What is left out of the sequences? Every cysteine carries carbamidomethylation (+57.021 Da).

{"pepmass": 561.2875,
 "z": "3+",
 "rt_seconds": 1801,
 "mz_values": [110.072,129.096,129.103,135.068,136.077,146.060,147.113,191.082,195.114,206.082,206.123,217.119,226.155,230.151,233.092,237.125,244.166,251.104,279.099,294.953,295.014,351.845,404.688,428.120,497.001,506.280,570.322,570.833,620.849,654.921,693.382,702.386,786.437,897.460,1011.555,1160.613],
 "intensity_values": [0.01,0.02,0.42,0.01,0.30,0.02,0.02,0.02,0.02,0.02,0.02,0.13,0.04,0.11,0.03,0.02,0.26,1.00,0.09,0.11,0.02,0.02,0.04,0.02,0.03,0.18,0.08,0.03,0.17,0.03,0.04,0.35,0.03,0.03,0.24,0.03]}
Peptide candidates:
  DYYTKPQGLDKEPK	almost certain
Chemical formula: C76H116N18O25; Theoretical neutral mass: 1680.8359 Da; Precursor mass error: +2.8 ppm; Share of listed intensity explained: 83%; Protein match: Ankyrin repeat and MYND domain-containing protein 2 (ANKMY2, Q8IV38); Position in protein: 142-155; Taxon: Homo sapiens; Order taken from the database: D1-Y2, P6-Q7, G8-E12
Assignments: {"147.113": "y1", "244.166": "y2", "786.437": "y7", "1011.555": "y9", "506.280": "y9²⁺", "570.322": "y10²⁺", "620.849": "y11²⁺", "702.386": "y12²⁺", "279.099": "b2", "129.103": "y1-H2O", "226.155": "y2-H2O", "897.460": "y8-NH3", "693.382": "y12-H2O²⁺", "251.104": "a2", "230.151": "internal TK", "136.077": "Imm-Y"}

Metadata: Sample species: Homo sapiens. Fragmentation | HCD.